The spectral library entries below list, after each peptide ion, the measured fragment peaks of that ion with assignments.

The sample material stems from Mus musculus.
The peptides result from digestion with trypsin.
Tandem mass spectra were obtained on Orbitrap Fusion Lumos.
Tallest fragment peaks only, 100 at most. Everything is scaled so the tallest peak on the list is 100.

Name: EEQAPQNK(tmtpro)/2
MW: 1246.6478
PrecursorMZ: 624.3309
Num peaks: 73
115.0863 8
141.1020 2 AP-CO internal
147.0761 3
154.0972 2
155.0812 5
157.0604 1
167.0812 1
169.0969 2 AP internal
172.1078 6 QA-CO internal
173.1493 2
182.0921 3
183.0758 1
194.6472 2
195.0761 6
198.1234 9 PQ-CO internal
200.1026 7 QA internal
201.0866 3
213.0867 9
222.0870 1
223.0710 4
226.0818 3
226.1183 23 PQ internal
230.1698 9
231.0972 9 a2
232.1399 1
240.0974 10 EQ-H2O internal
241.0815 37 b2-H2O
243.1082 2 QN internal
258.1080 14 EQ internal
259.0921 8 b2
276.1186 3
305.2140 15 cleaved tag
312.1186 3
323.1345 3
338.2087 13
339.1295 4
340.1611 5 PQN internal
341.1451 9
347.2141 4
351.1296 6
352.1133 4
357.1399 5
369.1400 48 b3-H2O
387.1506 17 b3
388.2874 18
431.2585 1 y5++
440.1773 4 b4-H2O
447.2310 1
451.3195 33 y1
458.1876 3 b4
461.3041 2
547.3510 2 y2-H2O
548.3358 7 y2-NH3
561.3109 4
564.3591 1
565.3622 70 y2
576.3299 1
601.3175 2
618.3295 2
633.3469 2
635.3554 1
636.3546 5
675.4092 4 y3-H2O
676.3940 23 y3-NH3
693.4203 21 y3
703.4053 2
704.3890 4
745.4515 2
755.4360 7
772.4614 2 y4-H2O
773.4466 23 y4-NH3
790.4730 100 y4
861.5098 7 y5
Probability: 0.99

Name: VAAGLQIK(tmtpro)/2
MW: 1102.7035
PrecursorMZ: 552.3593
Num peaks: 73
110.0712 10
120.0807 2
136.0756 3
143.0814 2 AA internal
143.1178 20 a2
169.1335 1
171.1127 30 b2
173.1495 2
175.1189 2
183.1127 3
196.1444 2
197.1284 11
200.1029 11 AAG internal
211.1805 4
214.1550 5 a3
224.1392 2 b3-H2O
225.1233 3
226.1635 2
228.1342 4
230.1701 15
232.1768 2
239.1754 8
242.1498 22 b3
254.1498 3
259.1765 3
271.1756 5 a4
285.1921 13
299.1713 17 b4
305.2144 12 cleaved tag
310.2124 4
313.1872 11 AAGL internal
313.2235 2
323.2251 7
337.7297 12
341.2170 5
353.1820 2
367.2340 5
370.2085 6 AGLQ internal
384.2605 9 a5
388.2881 6
396.2240 2
410.2035 2
412.2548 5 b5
418.2986 3
420.2405 3
434.2570 4
441.2459 3
450.3174 2
451.3201 100 y1
461.3046 2
468.2781 1
469.2788 1
495.2924 1
522.3569 2
538.3520 3
540.3137 1 b6
548.3727 1
564.4040 61 y2
574.3882 1
581.3254 3
582.3647 2
674.4518 7 y3-H2O
675.4359 25 y3-NH3
692.4625 25 y3
805.5463 4 y4
845.5413 1 y5-NH3
862.5672 7 y5
933.6048 3 y6
945.5849 1
946.5866 2
947.5903 2
948.5911 5
1495.8159 1
Probability: 0.99

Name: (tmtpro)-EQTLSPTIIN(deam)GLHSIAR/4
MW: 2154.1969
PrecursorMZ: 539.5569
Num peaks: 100
110.0709 19 H immonium
120.0804 10
136.0753 14
146.0630 5
159.0912 7
171.1123 8
174.0579 7
175.1185 15 y1
181.0966 15
187.1436 17
195.0759 4
197.1280 5
199.1072 13
199.1800 4
212.1025 6
213.0864 3
215.1384 8
223.0708 4
230.1696 15
231.1552 3
232.1762 7
240.0973 23
241.0814 4
246.1558 3 y2
258.1078 7
283.1607 6 y5-H2O++
294.1804 10 PTI-H2O internal
295.1391 3
303.1003 8
305.2138 20 cleaved tag
312.1912 5 PTI internal
321.2122 6
323.1342 8
323.2245 68
324.1186 6
341.1449 17
364.2509 27
377.2211 6 y7++
379.7575 7
388.2871 10
390.3028 3
391.1964 5
408.2236 4
418.2980 18
420.2405 18
446.2714 19 y4
447.8163 3
451.3191 42
461.3036 19
468.2774 6
488.3319 5
489.2984 5
505.3295 7
517.3662 6
530.3615 13
533.3243 8
548.3720 28
564.4032 9
572.3350 7
583.3301 27 y5
588.4012 4
590.3456 10
606.3766 8
631.3397 6
635.3672 3 a3
645.3374 4
645.4246 6
661.4547 6
662.3457 15
663.3484 23
675.4344 4
685.4197 4
696.4127 3 y6
703.4283 7
707.3067 4
716.4613 6
748.4512 6
753.4349 41 y7
758.5061 3
775.4304 4
776.4321 10
787.4969 3
850.4511 3 y8-H2O
851.4373 10 y8-NH3
868.4614 100 y8
905.4734 5
915.5548 3
919.5955 3
920.5996 4
921.5179 4
921.6031 5
922.5230 4
922.6069 7
923.5247 9
923.6078 11
963.5348 4 y9-H2O
981.5452 57 y9
1078.6454 17
1094.6290 10 y10
1195.6750 6 y11
Probability: 0.99

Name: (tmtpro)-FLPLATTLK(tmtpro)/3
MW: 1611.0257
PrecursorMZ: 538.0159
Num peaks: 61
120.0805 4 F immonium
136.0754 1
155.0812 1
167.0812 2
175.1074 2 TT-CO internal
183.1488 4 LP-CO internal
185.0917 6 TT-H2O internal
187.1438 4
203.1023 1 TT internal
211.1438 4 LP internal
213.0867 1
228.1339 2
230.1698 6
238.1182 3
256.1287 1
282.1820 4 PLA internal
282.7054 1 y2++
299.0606 2
301.0583 1
305.2141 5 cleaved tag
365.2179 4
365.7421 2
388.2551 3
388.2876 3
404.2841 1
418.2982 2
424.2874 3 a1
450.3165 3
451.2798 2
451.3193 54 y1
452.2823 29 b1
472.2911 3
501.8185 1
505.3294 1
506.8102 2
515.8159 2
548.3723 1
563.4007 2
564.3641 6
564.4032 27 y2
565.3660 100 b2
647.4393 1 y3-H2O
662.4188 24 b3
665.4507 10 y3
730.4771 4
747.5076 6 a4
766.4979 6 y4
774.4995 1
775.5020 26 b4
818.5424 1 a5
819.5248 2 y5-H2O
837.5346 2 y5
846.5388 9 b5
848.4486 1
917.4891 4
919.4949 5
929.5754 3 b6-H2O
1030.6230 2 b7-H2O
1073.7354 4
1074.6160 7
1612.0359 8 precursor
Probability: 0.99